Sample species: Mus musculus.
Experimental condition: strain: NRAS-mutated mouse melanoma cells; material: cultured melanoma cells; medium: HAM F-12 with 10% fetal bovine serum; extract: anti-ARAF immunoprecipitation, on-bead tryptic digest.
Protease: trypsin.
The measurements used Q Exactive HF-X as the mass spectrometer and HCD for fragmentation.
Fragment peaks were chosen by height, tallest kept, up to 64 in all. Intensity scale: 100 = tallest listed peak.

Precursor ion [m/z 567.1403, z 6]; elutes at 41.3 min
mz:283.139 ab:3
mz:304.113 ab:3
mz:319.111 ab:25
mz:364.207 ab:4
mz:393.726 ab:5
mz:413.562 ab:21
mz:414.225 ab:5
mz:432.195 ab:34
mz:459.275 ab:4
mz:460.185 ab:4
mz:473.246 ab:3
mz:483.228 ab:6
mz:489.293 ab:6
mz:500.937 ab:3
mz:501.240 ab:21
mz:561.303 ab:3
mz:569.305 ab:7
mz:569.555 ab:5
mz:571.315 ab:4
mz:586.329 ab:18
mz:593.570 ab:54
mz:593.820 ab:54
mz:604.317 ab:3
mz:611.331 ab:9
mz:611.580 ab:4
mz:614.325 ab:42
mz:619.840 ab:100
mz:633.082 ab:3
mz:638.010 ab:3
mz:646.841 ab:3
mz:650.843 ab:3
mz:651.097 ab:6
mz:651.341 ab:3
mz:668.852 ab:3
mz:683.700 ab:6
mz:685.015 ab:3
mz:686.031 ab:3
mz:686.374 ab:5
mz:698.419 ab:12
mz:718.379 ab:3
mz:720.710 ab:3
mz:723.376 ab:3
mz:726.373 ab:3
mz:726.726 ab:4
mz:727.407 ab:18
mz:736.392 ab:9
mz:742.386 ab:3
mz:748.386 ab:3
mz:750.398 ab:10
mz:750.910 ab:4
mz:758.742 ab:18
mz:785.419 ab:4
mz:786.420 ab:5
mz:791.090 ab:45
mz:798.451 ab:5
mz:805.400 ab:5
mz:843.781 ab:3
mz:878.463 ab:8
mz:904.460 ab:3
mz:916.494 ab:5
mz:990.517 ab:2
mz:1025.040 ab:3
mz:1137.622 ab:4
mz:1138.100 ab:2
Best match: RGAESILAASAPPQHQERPGAVAIGSVRGQTTGK
Estimated confidence: 90%
Other candidates: none in contention
Mods: none
Monoisotopic mass: 3396.7974 Da
Precursor mass error: +0.2 ppm
Matched intensity: 31%
Bonds covered: 11 of 33
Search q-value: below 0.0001
Protein match: Ataxin-2-like protein (Atxn2l, Q7TQH0)
Species: Mus musculus
Precursor neutral mass: 3396.798 Da
Residues whose order the peaks leave open: R1-S5, S10-A11, Q16-I24, G25-K34
Interpreted peaks:
990.517 y10
638.010 y19(3+)
1025.040 y20(2+)
683.700 y20(3+)
758.742 y22(3+)
791.090 y23(3+)
843.781 y25(3+)
501.240 b5
614.325 b6
727.407 b7
364.207 b7(2+)
798.451 b8
611.331 b13(2+)
916.494 y9-NH3
483.228 b5-H2O
473.246 a5
586.329 a6